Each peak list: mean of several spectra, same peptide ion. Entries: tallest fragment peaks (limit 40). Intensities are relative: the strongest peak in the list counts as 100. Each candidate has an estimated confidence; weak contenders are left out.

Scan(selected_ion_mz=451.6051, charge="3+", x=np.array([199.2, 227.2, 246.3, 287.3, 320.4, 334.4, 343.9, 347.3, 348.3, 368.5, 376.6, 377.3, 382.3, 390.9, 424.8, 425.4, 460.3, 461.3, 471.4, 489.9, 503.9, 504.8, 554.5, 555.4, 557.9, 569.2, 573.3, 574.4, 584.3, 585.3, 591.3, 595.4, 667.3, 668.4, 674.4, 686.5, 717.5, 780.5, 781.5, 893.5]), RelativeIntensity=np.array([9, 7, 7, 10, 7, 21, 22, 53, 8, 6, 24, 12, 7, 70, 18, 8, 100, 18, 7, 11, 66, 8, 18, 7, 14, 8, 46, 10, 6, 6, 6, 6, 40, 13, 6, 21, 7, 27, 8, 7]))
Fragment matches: 246.3 y(2) +AR; 347.3 y(3) +T; 460.3 y(4) +L; 573.3 y(5) +I; 287.3 y(5)^2+; 686.5 y(6) +L; 343.9 y(6)^2+; 584.3 y(10)^2+; 471.4 b(4); 667.3 b(6) +PV; 334.4 b(6)^2+; 780.5 b(7) +L; 390.9 b(7)^2+; 893.5 b(8) +I; 503.9 b(9)^2+ +L; 554.5 b(10)^2+ +T; 461.3 y(4) 13C; 574.4 y(5) 13C; 668.4 b(6) 13C; 781.5 b(7) 13C
Peptide call: GQREPVLILTAR
Probability: 99%
Lower-ranked matches: none
Mods: none; Intensity explained: 75%; Bond coverage: 7 of 11; Protein's organism: Escherichia coli

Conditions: Material from Escherichia coli was analysed. How were the ions fragmented? By CID. MS2 resolution: low (0.5 m/z tolerance).